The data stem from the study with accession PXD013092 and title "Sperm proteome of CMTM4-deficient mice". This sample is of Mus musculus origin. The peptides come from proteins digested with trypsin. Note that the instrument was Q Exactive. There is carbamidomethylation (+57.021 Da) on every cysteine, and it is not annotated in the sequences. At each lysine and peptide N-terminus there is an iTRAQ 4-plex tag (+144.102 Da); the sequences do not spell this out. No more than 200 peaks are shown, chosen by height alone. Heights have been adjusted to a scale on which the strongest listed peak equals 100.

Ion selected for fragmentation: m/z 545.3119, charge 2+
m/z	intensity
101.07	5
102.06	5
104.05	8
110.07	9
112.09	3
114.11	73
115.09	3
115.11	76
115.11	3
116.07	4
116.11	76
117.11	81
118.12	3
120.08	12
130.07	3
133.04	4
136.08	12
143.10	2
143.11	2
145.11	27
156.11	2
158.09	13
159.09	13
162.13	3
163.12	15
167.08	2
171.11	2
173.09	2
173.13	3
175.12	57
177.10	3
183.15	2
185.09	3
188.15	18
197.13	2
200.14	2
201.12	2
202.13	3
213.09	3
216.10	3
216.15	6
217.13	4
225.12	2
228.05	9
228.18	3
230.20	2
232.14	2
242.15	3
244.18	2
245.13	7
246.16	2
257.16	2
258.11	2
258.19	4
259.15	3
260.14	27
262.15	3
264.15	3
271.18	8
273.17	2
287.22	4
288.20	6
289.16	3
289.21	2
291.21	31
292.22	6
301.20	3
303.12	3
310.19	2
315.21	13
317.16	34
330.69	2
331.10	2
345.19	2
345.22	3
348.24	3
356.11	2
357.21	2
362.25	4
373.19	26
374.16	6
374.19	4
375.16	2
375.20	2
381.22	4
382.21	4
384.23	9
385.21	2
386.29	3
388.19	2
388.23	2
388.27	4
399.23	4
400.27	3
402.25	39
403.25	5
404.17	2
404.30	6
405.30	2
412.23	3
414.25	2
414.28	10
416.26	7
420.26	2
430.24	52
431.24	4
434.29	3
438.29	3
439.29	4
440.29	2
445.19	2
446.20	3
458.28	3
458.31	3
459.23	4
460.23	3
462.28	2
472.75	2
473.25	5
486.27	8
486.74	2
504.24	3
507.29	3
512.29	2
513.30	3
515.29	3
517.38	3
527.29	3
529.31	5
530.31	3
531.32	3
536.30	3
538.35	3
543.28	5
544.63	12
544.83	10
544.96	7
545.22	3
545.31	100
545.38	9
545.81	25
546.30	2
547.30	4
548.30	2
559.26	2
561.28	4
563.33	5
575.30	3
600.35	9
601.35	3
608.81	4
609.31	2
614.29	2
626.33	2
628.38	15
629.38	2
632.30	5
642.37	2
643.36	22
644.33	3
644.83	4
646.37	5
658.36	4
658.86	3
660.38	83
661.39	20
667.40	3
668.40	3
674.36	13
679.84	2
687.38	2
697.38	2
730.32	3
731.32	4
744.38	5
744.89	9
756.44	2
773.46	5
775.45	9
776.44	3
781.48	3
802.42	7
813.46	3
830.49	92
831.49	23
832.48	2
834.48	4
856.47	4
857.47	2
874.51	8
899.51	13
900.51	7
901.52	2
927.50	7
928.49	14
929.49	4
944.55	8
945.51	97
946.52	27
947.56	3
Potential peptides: {"N(deam)GIPFQLR": "firm"}
Modified residues: deamidation on N1; Molecular formula: C47[13C]3H80N13[15N]O13; Mass error: -0.7 ppm; Residues whose order the peaks leave open: none
Explained peaks:
175.12 y1
288.20 y2
416.26 y3
563.33 y4
660.38 y5
330.69 y5^2
773.46 y6
830.49 y7
260.14 b1
317.16 b2
430.24 b3
527.29 b4
674.36 b5
802.42 b6
158.09 y1-17
271.18 y2-17
399.23 y3-17
643.36 y5-17
756.44 y6-17
813.46 y7-17
412.23 b3-18
232.14 a1
289.16 a2
402.25 a3
646.37 a5
536.30 precursor-18^2
545.31 precursor^2
171.11 internal GI
217.13 internal PF-28
242.15 internal QL
245.13 internal PF
373.19 internal PFQ
486.27 internal IPFQ
101.07 imm. Q
112.09 imm. R-17
120.08 imm. F
145.11 whole tag
114.11 tag reporter
115.11 tag reporter
115.11 tag reporter
116.11 tag reporter
117.11 tag reporter
118.12 tag reporter 13C
374.19 internal PFQ 13C
403.25 a3 13C
431.24 b3 13C
545.81 precursor^2 13C
661.39 y5 13C
831.49 y7 13C